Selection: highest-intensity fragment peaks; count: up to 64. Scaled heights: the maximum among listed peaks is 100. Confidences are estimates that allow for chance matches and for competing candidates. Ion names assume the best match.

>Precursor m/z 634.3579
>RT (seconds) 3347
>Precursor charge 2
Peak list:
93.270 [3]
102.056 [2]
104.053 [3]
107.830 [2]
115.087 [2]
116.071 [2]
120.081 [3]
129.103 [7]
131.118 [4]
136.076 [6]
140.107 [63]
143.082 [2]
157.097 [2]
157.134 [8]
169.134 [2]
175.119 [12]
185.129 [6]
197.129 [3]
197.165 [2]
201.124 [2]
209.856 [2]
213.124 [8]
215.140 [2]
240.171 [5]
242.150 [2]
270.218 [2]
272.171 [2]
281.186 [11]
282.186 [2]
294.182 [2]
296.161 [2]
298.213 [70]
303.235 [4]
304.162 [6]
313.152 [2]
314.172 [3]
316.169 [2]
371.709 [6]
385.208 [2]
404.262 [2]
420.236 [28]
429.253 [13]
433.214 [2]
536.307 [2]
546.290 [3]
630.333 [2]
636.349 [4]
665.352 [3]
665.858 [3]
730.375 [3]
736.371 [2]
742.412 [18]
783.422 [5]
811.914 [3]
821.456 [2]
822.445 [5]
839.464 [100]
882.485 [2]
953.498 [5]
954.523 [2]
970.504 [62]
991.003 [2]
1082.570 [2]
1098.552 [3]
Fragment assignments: {"175.119": "y1", "304.162": "y2", "546.290": "y4", "742.412": "y6", "371.709": "y6 2+", "839.464": "y7", "420.236": "y7 2+", "970.504": "y8", "298.213": "b2", "429.253": "b3", "821.456": "y7-H2O", "822.445": "y7-NH3", "281.186": "b2-NH3", "270.218": "a2", "169.134": "int PV-CO", "197.129": "int PV", "294.182": "int PPV", "316.169": "int K(+56.03)M", "536.307": "int PPVLE", "665.352": "int PPVLEE", "102.056": "imm. E", "104.053": "imm. M"}
ID: LK(+56.03)MPPVLEER [good]
Elemental formula: C57H98N14O16S | Precursor mass error: +0.5 ppm | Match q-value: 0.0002 | Protein match: Small ribosomal subunit protein mS22 (MRPS22, P82650) | Position in protein: 126-135 | Organism: Homo sapiens | Measured neutral mass: 1266.701 Da | Order taken from the database: L1-K2, P5-V6, L7-E8

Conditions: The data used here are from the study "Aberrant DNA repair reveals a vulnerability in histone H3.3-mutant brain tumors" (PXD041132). The sample was obtained from Homo sapiens. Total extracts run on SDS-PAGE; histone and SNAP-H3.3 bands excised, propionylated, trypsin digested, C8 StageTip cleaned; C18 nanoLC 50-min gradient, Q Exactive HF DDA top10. Sample details: strain: U2OS; material: cells (histone gel bands from total extract). The peptides come from proteins digested with trypsin. Instrument: Q Exactive HF (fragmentation by HCD).